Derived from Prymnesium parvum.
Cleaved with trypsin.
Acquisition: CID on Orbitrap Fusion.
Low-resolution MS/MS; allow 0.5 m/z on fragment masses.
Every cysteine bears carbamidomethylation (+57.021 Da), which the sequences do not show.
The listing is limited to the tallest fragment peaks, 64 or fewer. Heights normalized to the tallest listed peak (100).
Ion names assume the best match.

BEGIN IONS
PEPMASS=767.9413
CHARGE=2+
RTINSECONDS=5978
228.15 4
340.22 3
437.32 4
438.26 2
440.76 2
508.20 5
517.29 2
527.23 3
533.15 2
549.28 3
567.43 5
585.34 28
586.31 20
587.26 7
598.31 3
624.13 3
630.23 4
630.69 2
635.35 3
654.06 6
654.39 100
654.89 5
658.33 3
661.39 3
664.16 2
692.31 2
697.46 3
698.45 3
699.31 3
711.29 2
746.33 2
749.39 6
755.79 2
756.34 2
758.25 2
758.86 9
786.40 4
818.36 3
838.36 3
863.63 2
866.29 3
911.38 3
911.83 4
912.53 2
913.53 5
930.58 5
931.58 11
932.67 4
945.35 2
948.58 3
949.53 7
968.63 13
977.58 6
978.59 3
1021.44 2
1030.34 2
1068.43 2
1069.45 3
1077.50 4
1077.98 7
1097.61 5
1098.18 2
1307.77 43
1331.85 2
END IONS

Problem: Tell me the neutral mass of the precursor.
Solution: 1533.868 Da, found by subtracting 1.00728 from the m/z and multiplying the difference by 2.

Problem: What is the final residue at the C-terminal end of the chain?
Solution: Lysine (K)

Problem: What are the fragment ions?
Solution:
517.29	y5
968.63	y10
1097.61	y11
1307.77	y13
654.39	y13++
228.15	b2
567.43	b5
1331.85	b13
549.28	b5-H2O
758.86	p-H2O++

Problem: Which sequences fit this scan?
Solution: VQPLEGPALIEAIGK, very high, 99%

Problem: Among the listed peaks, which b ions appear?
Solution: b2, b5 and b13.

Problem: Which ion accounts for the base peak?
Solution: The ion y13++ gives the peak at m/z 654.39; it corresponds to the last 13 residues (PLEGPALIEAIGK), charge 2+.

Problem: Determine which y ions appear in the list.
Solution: y5, y10, y11 and y13.

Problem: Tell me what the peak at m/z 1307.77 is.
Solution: mz=1307.77; ion=y13; description=the last 13 residues (PLEGPALIEAIGK), charge 1+